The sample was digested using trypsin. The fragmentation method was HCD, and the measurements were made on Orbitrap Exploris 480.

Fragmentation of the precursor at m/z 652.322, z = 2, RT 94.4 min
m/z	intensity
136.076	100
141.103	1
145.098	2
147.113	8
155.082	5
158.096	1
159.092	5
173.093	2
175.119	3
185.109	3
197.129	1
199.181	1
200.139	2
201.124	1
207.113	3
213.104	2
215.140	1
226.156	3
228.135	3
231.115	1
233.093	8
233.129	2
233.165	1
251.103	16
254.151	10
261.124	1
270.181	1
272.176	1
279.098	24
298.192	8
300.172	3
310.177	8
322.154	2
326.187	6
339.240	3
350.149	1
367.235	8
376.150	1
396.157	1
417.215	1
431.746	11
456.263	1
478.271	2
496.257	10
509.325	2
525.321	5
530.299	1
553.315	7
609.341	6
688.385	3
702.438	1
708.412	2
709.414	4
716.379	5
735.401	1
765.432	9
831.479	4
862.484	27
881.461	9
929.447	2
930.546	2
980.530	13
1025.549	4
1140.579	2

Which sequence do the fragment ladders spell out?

The precursor appears at m/z 652.322 with charge 2+; its neutral mass is 1302.629 Da.

y series, C-terminal residue first, counted from water plus a proton (19.018):
y1 147.113: +128.095 = K
y2 310.177: +163.064 = Y
y3 496.257: +186.080 = W
y4 609.341: +113.084 = L/I
y5 708.412: +99.071 = V
y6 765.432: +57.020 = G
y7 862.484: +97.052 = P
y8 1025.549: +163.065 = Y
y9 1140.579: +115.030 = D
The gap from the last y ion to the whole peptide (MH+) is 163.06, which corresponds to Y

Answer: the peptide is YDYPGVLWYK, with calculated mass 1302.628 Da. The steps do not tell L from I, so the letters chosen there are not shown by the ladders.

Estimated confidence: secure
Assigned peaks:
| m/z | ion |
|---|---|
| 136.076 | Imm-Y |
| 147.113 | y1+ |
| 155.082 | int PG |
| 159.092 | Imm-W |
| 233.129 | int YP-CO |
| 251.103 | a2+ |
| 254.151 | int PGV |
| 261.124 | int YP |
| 270.181 | int GVL |
| 272.176 | int LW-CO |
| 279.098 | b2+ |
| 300.172 | int LW |
| 310.177 | y2+ |
| 322.154 | int WY-CO |
| 350.149 | int WY |
| 367.235 | int PGVL |
| 376.150 | int DYP |
| 417.215 | int YPGV |
| 431.746 | y7++ |
| 456.263 | int GVLW |
| 496.257 | y3+ |
| 553.315 | int PGVLW |
| 609.341 | y4+ |
| 708.412 | y5+ |
| 716.379 | int PGVLWY |
| 765.432 | y6+ |
| 862.484 | y7+ |
| 1025.549 | y8+ |
| 1140.579 | y9+ |